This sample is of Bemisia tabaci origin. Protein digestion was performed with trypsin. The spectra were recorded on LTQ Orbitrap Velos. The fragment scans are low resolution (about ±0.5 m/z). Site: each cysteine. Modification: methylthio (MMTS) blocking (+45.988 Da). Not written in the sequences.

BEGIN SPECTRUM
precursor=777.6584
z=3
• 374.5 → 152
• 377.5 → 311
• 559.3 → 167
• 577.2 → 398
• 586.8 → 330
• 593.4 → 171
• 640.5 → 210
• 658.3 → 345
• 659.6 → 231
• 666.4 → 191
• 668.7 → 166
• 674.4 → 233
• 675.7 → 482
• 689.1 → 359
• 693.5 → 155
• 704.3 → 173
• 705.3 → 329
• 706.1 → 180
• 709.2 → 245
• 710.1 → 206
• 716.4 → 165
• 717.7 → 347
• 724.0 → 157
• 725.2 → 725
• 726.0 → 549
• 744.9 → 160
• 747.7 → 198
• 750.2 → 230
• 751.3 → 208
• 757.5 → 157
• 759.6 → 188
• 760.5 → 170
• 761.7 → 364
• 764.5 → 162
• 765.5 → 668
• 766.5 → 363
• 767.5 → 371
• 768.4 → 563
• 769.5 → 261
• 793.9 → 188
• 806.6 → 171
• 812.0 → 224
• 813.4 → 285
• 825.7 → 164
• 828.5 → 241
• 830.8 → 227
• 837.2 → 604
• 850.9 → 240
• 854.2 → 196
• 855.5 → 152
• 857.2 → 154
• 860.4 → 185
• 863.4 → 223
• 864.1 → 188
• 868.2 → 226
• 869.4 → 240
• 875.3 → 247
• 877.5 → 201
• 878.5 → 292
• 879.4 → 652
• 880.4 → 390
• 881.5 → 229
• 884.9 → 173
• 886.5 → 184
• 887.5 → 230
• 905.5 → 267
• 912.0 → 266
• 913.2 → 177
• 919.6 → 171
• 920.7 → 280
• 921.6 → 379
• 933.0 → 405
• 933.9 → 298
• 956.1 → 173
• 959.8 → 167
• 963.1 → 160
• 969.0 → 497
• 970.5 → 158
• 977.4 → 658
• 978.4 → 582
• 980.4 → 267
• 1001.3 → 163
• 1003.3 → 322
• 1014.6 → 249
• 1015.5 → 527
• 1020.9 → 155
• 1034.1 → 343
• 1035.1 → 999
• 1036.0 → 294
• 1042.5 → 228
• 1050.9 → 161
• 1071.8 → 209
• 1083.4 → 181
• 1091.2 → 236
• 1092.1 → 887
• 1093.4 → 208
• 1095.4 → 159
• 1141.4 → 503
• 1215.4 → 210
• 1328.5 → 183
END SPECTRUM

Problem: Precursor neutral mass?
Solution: 2329.953 Da; that is (m/z − 1.00728) times 3.

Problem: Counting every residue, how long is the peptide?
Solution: The peptide is 20 residues long.

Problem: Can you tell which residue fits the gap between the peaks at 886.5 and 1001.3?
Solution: With a residue mass of 115.0, aspartate (D) matches the gap of 114.8.

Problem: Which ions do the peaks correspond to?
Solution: {"577.2": "y5", "705.3": "y6 +Q", "854.2": "y7 +C", "1003.3": "y8 +C", "837.2": "y14++", "1050.9": "y18++", "658.3": "b6", "886.5": "b8 +LD", "1001.3": "b9 +D", "1215.4": "b11 +VD", "921.6": "b16++", "969.0": "b17-H2O++", "559.3": "b5 or y5-H2O"}

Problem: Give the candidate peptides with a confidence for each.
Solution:
  TEQEAVLDDVDLCCQSLSDR 0.99

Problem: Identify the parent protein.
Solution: Metaxin-2 (BEMITA_LOCUS5707, A0A9P0F3G6), residues 179 to 198.